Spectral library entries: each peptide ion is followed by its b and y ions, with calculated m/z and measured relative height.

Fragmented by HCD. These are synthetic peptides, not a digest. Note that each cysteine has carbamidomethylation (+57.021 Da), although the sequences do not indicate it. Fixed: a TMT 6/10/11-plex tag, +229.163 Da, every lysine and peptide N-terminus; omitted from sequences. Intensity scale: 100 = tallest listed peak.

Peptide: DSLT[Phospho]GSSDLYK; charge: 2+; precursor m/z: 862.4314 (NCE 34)
345.197 61 b1
376.276 100 y1
432.229 41 b2
539.339 34 y2
545.313 32 b3
652.423 72 y3
767.450 14 y4
854.482 27 y5
941.514 10 y6
998.536 60 y7

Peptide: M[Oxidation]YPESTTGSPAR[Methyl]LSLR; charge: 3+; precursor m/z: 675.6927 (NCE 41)
175.119 100 y1
288.203 9 y2
375.235 18 y3
377.206 29 b1
413.767 21 y7²⁺
457.283 3 y8²⁺
485.793 20 y9²⁺
488.319 25 y4
536.317 18 y10²⁺
540.269 36 b2
586.841 12 y11²⁺
630.357 35 y12²⁺
694.878 8 y13²⁺
743.405 52 y14²⁺
766.364 11 b4
824.936 20 y15²⁺
825.922 8 b13²⁺
853.396 5 b5
1071.627 3 y10

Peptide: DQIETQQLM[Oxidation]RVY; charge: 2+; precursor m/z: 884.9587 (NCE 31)
345.197 100 b1
437.251 20 y3
473.256 80 b2
586.340 60 b3
715.382 100 b4
744.888 30 b10²⁺
794.422 20 b11²⁺
816.430 50 b5
944.489 60 b6
1054.535 20 y8
1072.547 70 b7
1183.578 10 y9
1185.631 40 b8
1424.720 10 y11

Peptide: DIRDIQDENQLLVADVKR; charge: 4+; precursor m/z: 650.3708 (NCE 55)
175.119 64 y1
307.695 11 b3²⁺
316.226 12 y3²⁺
345.197 100 b1
365.208 39 b4²⁺
409.258 2 y5²⁺
421.750 6 b5²⁺
458.281 24 b2
485.780 14 b6²⁺
543.293 55 b7²⁺
607.814 10 b8²⁺
631.445 9 y3
664.836 12 b9²⁺
728.865 4 b10²⁺
729.409 8 b4
746.472 2 y4
817.509 3 y5
916.578 3 y6
970.552 2 b6
1029.662 3 y7
1085.579 10 b7
1328.664 3 b9

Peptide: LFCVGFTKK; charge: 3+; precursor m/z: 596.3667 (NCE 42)
343.254 100 b1
367.270 10 y2²⁺
376.276 64 y1
417.794 9 y3²⁺
490.323 40 b2
491.328 16 y4²⁺
519.839 24 y5²⁺
569.373 16 y6²⁺
649.389 23 y7²⁺
650.353 39 b3
706.412 3 b8²⁺
722.923 35 y8²⁺
733.534 8 y2
749.422 12 b4
806.443 19 b5
834.581 10 y3
953.512 8 b6
981.650 8 y4
1038.671 19 y5
1054.559 4 b7
1137.740 6 y6
1297.770 4 y7
1444.839 2 y8

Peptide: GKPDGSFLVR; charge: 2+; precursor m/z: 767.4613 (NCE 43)
175.119 62 y1
274.187 8 y2
287.192 10 b1
387.271 5 y3
457.279 3 b5²⁺
500.795 20 b6²⁺
534.340 4 y4
574.329 29 b7²⁺
630.871 11 b8²⁺
644.450 15 b2
678.393 100 y6
680.405 5 b9²⁺
856.529 16 b4
890.473 17 y8
1000.583 5 b6
1147.651 6 b7

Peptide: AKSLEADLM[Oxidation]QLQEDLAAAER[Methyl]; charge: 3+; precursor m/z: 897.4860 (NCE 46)
189.135 26 y1
301.207 5 b1
318.177 2 y2
329.736 3 b2²⁺
373.252 5 b3²⁺
389.214 3 y3
429.794 7 b4²⁺
460.251 6 y4
494.316 20 b5²⁺
529.834 7 b6²⁺
531.289 6 y5
587.348 100 b7²⁺
643.890 12 b8²⁺
644.373 25 y6
658.465 4 b2
717.407 1 b9²⁺
745.497 4 b3
759.400 6 y7
858.581 3 b4
888.442 5 y8
987.624 5 b5
1058.661 2 b6
1129.585 3 y10
1173.688 11 b7
1286.772 2 b8

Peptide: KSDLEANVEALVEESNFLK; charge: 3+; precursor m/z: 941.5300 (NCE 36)
376.276 29 y1
395.247 17 b3²⁺
451.789 3 b4²⁺
489.360 21 y2
516.310 16 b5²⁺
551.829 17 b6²⁺
587.428 3 b1
608.851 72 b7²⁺
636.428 14 y3
658.385 40 b8²⁺
722.906 88 b9²⁺
750.471 12 y4
758.425 100 b10²⁺
789.487 7 b3
814.967 29 b11²⁺
837.503 24 y5
864.501 7 b12²⁺
902.571 2 b4
929.022 5 b13²⁺
966.546 19 y6
993.543 2 b14²⁺
1031.614 6 b5
1095.588 35 y7
1102.651 6 b6
1194.657 22 y8
1216.694 11 b7
1307.741 9 y9
1315.762 4 b8
1378.778 7 y10
1444.805 6 b9
1507.821 5 y11
1515.842 5 b10
1628.926 2 b11

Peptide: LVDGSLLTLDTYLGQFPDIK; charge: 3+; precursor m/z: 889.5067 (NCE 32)
351.223 13 y4²⁺
376.276 39 y1
424.758 6 y5²⁺
489.360 27 y2
557.350 9 b3
604.387 8 y3
701.440 100 y4
814.487 17 b6
848.508 27 y5
927.571 33 b7
1028.619 16 b8
1033.588 42 y7
1146.672 18 y8
1256.730 13 b10
1520.841 8 b12

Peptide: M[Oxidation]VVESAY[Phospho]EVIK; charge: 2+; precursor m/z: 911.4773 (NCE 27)
376.276 100 y1
377.206 29 b1
476.274 34 b2
489.360 25 y2
575.342 35 b3
588.428 18 y3
704.385 37 b4
717.471 5 y4
791.417 11 b5
960.500 9 y5
1031.538 12 y6
1118.570 32 y7
1234.526 9 b8
1247.612 21 y8
1333.595 12 b9
1346.681 21 y9
1445.749 15 y10
1446.679 28 b10

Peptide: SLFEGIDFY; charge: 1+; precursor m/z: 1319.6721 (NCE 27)
317.202 6 b1
430.286 13 b2
577.355 18 b3
706.397 40 b4
763.419 25 b5
876.503 44 b6
890.393 2 y7
991.530 100 b7
1003.477 1 y8
1138.598 46 b8

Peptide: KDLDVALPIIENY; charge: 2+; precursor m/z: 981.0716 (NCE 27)
182.081 3 y1
296.124 12 y2
425.167 5 y3
538.251 8 y4
550.839 18 b6²⁺
587.428 2 b1
607.381 100 b7²⁺
655.908 34 b8²⁺
702.455 6 b2
712.450 99 b9²⁺
748.388 58 y6
768.992 58 b10²⁺
815.539 2 b3
833.513 63 b11²⁺
861.472 7 y7
890.535 30 b12²⁺
930.566 12 b4
1029.635 8 b5
1031.577 1 y9
1100.672 21 b6
1213.756 75 b7
1423.892 8 b9
1536.977 4 b10
1666.019 1 b11